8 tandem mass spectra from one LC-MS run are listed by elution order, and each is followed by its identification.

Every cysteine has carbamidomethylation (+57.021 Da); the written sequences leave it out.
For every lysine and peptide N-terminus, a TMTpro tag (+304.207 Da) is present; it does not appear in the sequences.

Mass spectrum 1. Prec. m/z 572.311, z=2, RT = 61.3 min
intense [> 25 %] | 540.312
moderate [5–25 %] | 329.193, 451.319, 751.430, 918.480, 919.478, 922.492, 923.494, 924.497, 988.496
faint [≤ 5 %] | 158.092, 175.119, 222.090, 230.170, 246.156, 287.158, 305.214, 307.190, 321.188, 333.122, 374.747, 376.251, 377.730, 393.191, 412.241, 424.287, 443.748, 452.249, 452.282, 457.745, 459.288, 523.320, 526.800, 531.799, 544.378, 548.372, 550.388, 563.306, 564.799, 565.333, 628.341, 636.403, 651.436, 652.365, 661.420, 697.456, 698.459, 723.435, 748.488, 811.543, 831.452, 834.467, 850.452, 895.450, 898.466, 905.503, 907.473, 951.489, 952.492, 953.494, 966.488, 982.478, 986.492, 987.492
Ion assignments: 175.119 = y1, 246.156 = y2, 393.191 = y3, 452.282 = b1, 523.320 = b2, 636.403 = b3, 751.430 = b4, 898.466 = b5, 158.092 = y1-NH3, 329.193 = y3-CH4SO, 628.341 = y6-CH4SO, 834.467 = b5-CH4SO, 905.503 = b6-CH4SO, 951.489 = b6-H2O, 424.287 = a1, 723.435 = a4, 540.312 = precursor-CH4SO++, 563.306 = precursor-H2O++, 305.214 = intact tag, 952.492 = b6-H2O 13C, 953.494 = b6-H2O 13C2
Best hit: FALDM[Oxidation]AR
Match probability: 90%

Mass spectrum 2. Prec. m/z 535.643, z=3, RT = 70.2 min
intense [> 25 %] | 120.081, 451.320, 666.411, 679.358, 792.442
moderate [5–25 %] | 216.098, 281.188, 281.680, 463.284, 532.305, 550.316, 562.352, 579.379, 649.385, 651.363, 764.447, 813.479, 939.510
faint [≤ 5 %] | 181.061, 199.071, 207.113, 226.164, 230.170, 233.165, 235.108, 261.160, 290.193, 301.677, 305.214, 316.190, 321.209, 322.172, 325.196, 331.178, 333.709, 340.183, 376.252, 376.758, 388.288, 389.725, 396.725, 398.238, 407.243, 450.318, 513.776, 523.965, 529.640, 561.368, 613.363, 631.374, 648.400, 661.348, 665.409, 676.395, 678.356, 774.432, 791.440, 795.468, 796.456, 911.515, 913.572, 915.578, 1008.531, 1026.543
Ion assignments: 451.320 = y1, 226.164 = y1++, 579.379 = y2, 290.193 = y2++, 666.411 = y3, 333.709 = y3++, 813.479 = y4, 407.243 = y4++, 376.252 = b1, 463.284 = b2, 550.316 = b3, 679.358 = b4, 792.442 = b5, 939.510 = b6, 1026.543 = b7, 561.368 = y2-H2O, 562.352 = y2-NH3, 281.680 = y2-NH3++, 648.400 = y3-H2O, 649.385 = y3-NH3, 325.196 = y3-NH3++, 795.468 = y4-H2O, 796.456 = y4-NH3, 398.238 = y4-H2O++, 532.305 = b3-H2O, 661.348 = b4-H2O, 774.432 = b5-H2O, 1008.531 = b7-H2O, 651.363 = a4, 764.447 = a5, 911.515 = a6, 529.640 = precursor-H2O+++, 207.113 = int(FS-CO), 216.098 = int(SQ), 233.165 = int(LF-CO), 235.108 = int(FS), 261.160 = int(LF), 120.081 = Imm-F, 305.214 = intact tag
Best hit: ASSELFSQK
Match probability: 99%

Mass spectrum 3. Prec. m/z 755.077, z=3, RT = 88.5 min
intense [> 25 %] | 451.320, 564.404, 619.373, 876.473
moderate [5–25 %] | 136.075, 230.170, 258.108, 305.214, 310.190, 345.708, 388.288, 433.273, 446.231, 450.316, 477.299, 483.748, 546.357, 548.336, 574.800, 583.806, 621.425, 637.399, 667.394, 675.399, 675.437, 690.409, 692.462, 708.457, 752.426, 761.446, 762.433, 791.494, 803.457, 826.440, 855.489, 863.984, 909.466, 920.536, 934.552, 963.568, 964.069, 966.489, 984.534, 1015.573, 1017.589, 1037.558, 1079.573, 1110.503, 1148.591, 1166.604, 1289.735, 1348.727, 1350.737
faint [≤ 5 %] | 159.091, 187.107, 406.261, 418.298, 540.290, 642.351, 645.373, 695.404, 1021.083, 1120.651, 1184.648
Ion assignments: 451.320 = y1, 564.404 = y2, 621.425 = y3, 708.457 = y4, 855.489 = y5, 984.534 = y6, 1184.648 = y8, 433.273 = b1, 546.357 = b2, 675.399 = b3, 762.433 = b4, 909.466 = b5, 966.489 = b6, 1079.573 = b7, 1166.604 = b8, 791.494 = y5-CH4SO, 920.536 = y6-CH4SO, 1120.651 = y8-CH4SO, 1015.573 = b7-CH4SO, 1148.591 = b8-H2O, 305.214 = intact tag
Best hit: QLESM[Oxidation]GISLEM[Oxidation]SGIK
Match probability: 99%

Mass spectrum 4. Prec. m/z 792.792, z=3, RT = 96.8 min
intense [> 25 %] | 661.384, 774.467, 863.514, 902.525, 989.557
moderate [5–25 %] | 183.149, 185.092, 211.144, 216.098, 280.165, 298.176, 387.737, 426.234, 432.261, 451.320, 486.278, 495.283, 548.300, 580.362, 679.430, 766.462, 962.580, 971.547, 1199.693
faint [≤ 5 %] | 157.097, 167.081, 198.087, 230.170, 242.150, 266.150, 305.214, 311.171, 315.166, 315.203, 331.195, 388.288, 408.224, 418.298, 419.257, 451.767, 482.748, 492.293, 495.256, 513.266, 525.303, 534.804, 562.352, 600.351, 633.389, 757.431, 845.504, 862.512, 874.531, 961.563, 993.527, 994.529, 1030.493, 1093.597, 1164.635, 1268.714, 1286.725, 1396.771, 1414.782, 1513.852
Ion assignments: 451.320 = y1, 580.362 = y2, 679.430 = y3, 766.462 = y4, 863.514 = y5, 432.261 = y5++, 962.580 = y6, 419.257 = b1, 548.300 = b2, 661.384 = b3, 774.467 = b4, 902.525 = b5, 989.557 = b6, 1199.693 = b8, 1286.725 = b9, 1414.782 = b10, 1513.852 = b11, 562.352 = y2-H2O, 845.504 = y5-H2O, 971.547 = b6-H2O, 1268.714 = b9-H2O, 1396.771 = b10-H2O, 633.389 = a3, 874.531 = a5, 961.563 = a6, 157.097 = int(SP-CO), 167.081 = int(SP-H2O), 183.149 = int(PI-CO), 185.092 = int(SP), 198.087 = int(QS-H2O), 211.144 = int(PI), 216.098 = int(QS), 242.150 = int(IQ), 280.165 = int(SPI-H2O), 298.176 = int(SPI), 315.166 = int(SQV), 426.234 = int(IQSP), 525.303 = int(PISQV), 305.214 = intact tag
Best hit: NEIIQSPISQVPSVEK
Match probability: 99%

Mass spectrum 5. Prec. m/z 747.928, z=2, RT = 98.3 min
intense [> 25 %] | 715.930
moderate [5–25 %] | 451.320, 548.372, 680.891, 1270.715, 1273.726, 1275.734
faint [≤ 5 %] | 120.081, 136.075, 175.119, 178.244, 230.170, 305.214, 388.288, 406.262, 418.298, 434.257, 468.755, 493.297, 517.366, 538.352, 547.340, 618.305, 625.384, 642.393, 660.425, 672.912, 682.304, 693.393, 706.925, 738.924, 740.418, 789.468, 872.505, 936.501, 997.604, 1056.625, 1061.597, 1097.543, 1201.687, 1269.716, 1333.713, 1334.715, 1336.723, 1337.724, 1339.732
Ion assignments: 175.119 = y1, 1061.597 = y9, 434.257 = b1, 547.340 = b2, 660.425 = b3, 789.468 = b4, 936.501 = b5, 642.393 = y6-CH4SO, 997.604 = y9-CH4SO, 872.505 = b5-CH4SO, 1056.625 = b7-CH4SO, 406.262 = a1, 715.930 = precursor-CH4SO++, 738.924 = precursor-H2O++, 305.214 = intact tag
Best hit: ELIEM[Oxidation]LAISR
Match probability: 90%

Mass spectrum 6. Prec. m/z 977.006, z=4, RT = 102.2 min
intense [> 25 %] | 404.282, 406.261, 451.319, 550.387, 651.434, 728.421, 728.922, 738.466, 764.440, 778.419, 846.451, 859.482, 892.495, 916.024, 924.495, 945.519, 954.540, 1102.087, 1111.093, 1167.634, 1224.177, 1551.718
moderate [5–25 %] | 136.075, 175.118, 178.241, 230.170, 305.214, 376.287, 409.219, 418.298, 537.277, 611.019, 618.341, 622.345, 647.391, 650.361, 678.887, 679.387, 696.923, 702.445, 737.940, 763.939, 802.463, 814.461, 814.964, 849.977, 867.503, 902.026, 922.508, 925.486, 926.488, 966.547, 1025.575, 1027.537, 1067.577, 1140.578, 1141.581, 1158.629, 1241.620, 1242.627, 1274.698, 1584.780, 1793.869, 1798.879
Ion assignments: 175.118 = y1, 409.219 = y3, 537.277 = y4, 650.361 = y5, 778.419 = y7, 925.486 = y8, 1140.578 = y10, 1241.620 = y11, 406.261 = b1, 622.345 = b5++, 678.887 = b6++, 728.421 = b7++, 763.939 = b8++, 814.461 = b9++, 136.075 = Imm-Y, 305.214 = intact tag, 679.387 = b6++ 13C, 728.922 = b7++ 13C, 764.440 = b8++ 13C, 814.964 = b9++ 13C, 1141.581 = y10 13C
Best hit: TKEEM[Oxidation]IVATSQTSQYGGDLTNTFGAIQYAR
Match probability: 90%

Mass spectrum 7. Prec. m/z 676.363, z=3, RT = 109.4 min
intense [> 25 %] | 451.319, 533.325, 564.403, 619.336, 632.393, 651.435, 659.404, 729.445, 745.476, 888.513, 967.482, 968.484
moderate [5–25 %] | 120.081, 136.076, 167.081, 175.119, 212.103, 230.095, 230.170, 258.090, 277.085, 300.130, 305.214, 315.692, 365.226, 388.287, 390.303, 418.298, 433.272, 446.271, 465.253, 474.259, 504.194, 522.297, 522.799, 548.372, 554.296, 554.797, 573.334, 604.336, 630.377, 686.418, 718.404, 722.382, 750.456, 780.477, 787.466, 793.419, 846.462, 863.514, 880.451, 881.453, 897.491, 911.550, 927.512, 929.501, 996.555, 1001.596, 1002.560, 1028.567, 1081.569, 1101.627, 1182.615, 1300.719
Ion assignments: 175.119 = y1, 446.271 = y4, 722.382 = y6, 793.419 = y7, 880.451 = y8, 967.482 = y9, 433.272 = b1, 619.336 = b3, 718.404 = b4, 846.462 = b5, 929.501 = b6-H2O, 120.081 = Imm-F, 305.214 = intact tag, 968.484 = y9 13C
Best hit: QADVQTLSSAFEAVTR
Match probability: 99%
Looks chimeric with: IDPVNGQITTIAVLDR (3+, m/z 677.06): 533.325 = b2, 573.334 = y5, 630.377 = b3, 686.418 = y6, 729.445 = b4, 787.466 = y7, 888.513 = y8, 1001.596 = y9, 1028.567 = b7, 1300.719 = y12

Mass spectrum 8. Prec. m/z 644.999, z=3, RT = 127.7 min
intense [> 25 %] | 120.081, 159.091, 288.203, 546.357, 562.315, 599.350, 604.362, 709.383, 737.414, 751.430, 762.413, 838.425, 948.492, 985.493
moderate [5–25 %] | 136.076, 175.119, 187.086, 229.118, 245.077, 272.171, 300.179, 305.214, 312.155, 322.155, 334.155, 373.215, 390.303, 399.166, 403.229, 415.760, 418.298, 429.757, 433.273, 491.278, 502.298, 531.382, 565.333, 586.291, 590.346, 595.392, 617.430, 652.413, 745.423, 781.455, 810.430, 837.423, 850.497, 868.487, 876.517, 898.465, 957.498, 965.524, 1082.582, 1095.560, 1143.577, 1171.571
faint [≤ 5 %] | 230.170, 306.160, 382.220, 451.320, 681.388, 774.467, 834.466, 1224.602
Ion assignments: 175.119 = y1, 288.203 = y2, 403.229 = y3, 502.298 = y4, 599.350 = y5, 300.179 = y5++, 762.413 = y6, 948.492 = y7, 1095.560 = y8, 1224.602 = y9, 433.273 = b1, 562.315 = b2, 709.383 = b3, 838.425 = b4, 985.493 = b5, 1171.571 = b6, 681.388 = a3, 810.430 = a4, 957.498 = a5, 1143.577 = a6, 229.118 = int(DL), 306.160 = int(FW-CO), 312.155 = int(PVD), 334.155 = int(FW), 120.081 = Imm-F, 136.076 = Imm-Y, 159.091 = Imm-W, 305.214 = intact tag
Best hit: QEFEFWYPVDLR
Match probability: 99%
Looks chimeric with: IGDFIDVSEGPLIPR (3+, m/z 644.70): 272.171 = y2, 590.346 = b3, 595.392 = y5, 652.413 = y6, 737.414 = b4, 781.455 = y7, 850.497 = b5, 868.487 = y8, 965.524 = b6, 1082.582 = y10

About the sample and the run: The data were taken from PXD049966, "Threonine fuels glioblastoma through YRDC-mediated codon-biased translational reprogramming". The sample is from Homo sapiens. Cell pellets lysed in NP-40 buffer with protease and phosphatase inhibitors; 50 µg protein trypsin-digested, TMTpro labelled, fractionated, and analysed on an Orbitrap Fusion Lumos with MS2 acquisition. Recorded for this sample: strain: GSC456; material: glioblastoma stem cells; health: glioblastoma; fraction: 04. Proteolysis was carried out with trypsin. The mass spectrometer used was Orbitrap Fusion Lumos, with HCD as the fragmentation method.